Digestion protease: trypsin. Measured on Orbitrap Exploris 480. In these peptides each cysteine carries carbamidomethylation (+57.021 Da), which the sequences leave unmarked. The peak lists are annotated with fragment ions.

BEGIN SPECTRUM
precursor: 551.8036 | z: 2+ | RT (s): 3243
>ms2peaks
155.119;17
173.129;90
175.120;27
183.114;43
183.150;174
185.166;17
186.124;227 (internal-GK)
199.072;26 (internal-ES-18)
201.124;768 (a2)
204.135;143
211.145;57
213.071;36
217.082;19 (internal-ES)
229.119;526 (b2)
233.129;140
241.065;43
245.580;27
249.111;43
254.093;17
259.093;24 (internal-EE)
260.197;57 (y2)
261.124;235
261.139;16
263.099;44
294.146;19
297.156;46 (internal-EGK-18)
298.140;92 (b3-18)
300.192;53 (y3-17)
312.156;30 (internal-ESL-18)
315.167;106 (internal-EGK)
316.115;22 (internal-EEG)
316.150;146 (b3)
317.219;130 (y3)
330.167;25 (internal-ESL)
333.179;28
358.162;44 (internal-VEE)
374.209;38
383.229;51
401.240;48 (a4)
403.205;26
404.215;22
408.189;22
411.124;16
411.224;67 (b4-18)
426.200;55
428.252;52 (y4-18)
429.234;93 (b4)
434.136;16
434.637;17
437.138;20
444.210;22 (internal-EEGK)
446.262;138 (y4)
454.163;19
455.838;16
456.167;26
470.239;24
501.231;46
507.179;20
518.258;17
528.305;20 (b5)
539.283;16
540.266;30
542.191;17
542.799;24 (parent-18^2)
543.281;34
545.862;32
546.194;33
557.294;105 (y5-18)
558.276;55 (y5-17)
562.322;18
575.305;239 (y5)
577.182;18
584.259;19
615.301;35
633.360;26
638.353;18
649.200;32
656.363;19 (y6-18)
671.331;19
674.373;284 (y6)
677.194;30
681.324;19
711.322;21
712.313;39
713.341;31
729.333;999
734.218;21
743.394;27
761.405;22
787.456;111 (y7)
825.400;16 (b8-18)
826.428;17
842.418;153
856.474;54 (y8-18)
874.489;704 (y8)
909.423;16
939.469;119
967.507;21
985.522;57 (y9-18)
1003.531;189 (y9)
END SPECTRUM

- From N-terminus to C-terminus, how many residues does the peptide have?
  Residues: 10.

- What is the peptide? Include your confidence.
  VESLVEEGKI, probability 99%

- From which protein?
  Cytochrome b6-f complex subunit 7, chloroplastic (petM, Q42496), residues 90 to 99.

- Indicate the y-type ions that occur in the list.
  y2, y3, y4, y5, y6, y7, y8 and y9.